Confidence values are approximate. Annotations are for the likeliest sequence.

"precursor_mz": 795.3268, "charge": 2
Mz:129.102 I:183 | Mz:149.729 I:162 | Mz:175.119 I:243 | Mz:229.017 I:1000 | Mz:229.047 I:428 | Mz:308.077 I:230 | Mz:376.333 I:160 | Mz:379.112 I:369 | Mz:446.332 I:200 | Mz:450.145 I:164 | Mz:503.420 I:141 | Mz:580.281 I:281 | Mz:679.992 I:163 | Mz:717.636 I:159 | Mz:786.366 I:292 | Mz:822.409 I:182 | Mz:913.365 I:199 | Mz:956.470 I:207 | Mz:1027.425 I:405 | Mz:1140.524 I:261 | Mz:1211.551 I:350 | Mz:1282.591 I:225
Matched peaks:
- 175.119: y1 +R
- 580.281: y5
- 913.365: y8 +SMD
- 1027.425: y9 +N
- 1140.524: y10 +L
- 1211.551: y11 +A
- 1282.591: y12 +A
- 308.077: b2 +M[Oxidation]C[Carbamidomethyl]
- 379.112: b3 +A
- 450.145: b4 +A
Proposed peptide: M[Oxidation]C[Carbamidomethyl]AALNSMDQYGGR
Probability correct: 0.99
PTMs: oxidation on M1 and carbamidomethylation on C2; Backbone bonds with an ion: 7 of 13; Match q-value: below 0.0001; Species: Homo sapiens

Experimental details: Sample species: Homo sapiens. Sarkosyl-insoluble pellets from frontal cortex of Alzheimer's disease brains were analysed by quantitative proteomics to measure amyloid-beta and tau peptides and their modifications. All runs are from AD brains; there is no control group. The sample: material: frontal cortex; clinical group: Alzheimer's disease. Proteolytic enzyme: trypsin. MS2 spectra: HCD, acquired on Orbitrap Eclipse.